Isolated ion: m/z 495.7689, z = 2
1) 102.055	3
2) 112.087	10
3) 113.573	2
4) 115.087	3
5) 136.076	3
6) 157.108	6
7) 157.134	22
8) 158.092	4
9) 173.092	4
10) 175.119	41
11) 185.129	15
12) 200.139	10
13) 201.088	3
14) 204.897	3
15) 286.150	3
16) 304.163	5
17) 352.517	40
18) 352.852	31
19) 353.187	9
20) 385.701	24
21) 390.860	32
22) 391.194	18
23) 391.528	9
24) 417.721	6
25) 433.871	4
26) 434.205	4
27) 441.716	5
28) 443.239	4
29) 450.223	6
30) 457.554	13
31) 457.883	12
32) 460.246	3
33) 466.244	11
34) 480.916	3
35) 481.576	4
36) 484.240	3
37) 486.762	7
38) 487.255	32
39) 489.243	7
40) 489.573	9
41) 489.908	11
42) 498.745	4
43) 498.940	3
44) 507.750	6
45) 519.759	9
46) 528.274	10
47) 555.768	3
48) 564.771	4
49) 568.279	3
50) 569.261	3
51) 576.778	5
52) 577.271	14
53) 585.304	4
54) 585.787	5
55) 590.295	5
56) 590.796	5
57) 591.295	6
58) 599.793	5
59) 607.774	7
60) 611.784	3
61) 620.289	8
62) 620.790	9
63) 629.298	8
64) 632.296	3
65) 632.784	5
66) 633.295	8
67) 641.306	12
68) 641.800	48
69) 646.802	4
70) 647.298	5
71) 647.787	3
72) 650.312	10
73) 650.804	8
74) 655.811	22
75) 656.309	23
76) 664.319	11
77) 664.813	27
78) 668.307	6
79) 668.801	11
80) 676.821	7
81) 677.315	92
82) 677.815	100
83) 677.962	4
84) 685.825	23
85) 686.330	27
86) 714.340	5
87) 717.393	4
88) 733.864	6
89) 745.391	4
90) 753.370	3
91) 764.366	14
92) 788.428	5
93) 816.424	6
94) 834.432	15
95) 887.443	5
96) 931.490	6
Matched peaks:
mz,ion
175.119,y1 +R
834.432,y7
417.721,y7^2+
632.296,b5
745.391,b6 +L
816.424,b7 +A
157.108,y1-18
158.092,y1-17
717.393,a6
788.428,a7
486.762,p-18^2+
487.255,p-17^2+
112.087,R-17 immonium
Call: RPGC[+71.0371]FLAR 35%

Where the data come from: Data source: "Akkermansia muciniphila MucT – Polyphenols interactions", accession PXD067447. Derived from Akkermansia muciniphila ATCC BAA-835. Conditions of this sample: strain: MucT (ATCC BAA-835); material: cells; medium: basal medium; treatment: vehicle control; time: 21 h. Digestion protease: trypsin. Instrument = Orbitrap Exploris 480; fragmentation = HCD.